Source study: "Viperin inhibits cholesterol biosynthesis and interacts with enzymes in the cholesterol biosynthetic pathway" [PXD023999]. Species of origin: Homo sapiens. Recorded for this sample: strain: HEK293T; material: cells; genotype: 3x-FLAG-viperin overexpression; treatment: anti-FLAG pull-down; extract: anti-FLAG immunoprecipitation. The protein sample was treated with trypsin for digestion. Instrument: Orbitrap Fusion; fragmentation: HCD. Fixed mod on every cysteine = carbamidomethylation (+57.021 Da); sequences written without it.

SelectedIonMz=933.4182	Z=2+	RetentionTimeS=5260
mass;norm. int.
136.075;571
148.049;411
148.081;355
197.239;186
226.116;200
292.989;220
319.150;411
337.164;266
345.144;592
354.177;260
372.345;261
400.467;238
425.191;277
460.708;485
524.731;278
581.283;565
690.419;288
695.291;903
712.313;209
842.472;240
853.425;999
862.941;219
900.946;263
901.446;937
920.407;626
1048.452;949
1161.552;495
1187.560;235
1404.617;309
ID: HAQPTCPGAQLCTVYY
Estimated confidence: 90%
Modified residues: only the fixed ones | Molecular formula: C81H120N22O25S2 | Calculated mass: 1864.8236 Da | Matched intensity: 57% | Bonds covered: 7 of 15 | Source protein: Fatty acid synthase (FASN, P49327) | Precursor neutral mass: 1864.822 Da | Peptide ends: one end was not made by the enzyme | Residues whose order the peaks leave open: H1-Q3, P4-C6, P7-G8, C12-V14
Fragment annotation:
b10 1048.452
b6 695.291
b9 920.407
y2 345.144
immonium Y 136.075
b11^2 581.283
b11 1161.552
b9^2 460.708
b3-H2O 319.150
b13-H2O 1404.617
b10^2 524.731
b8^2 425.191
b3 337.164
internal PGAQ 354.177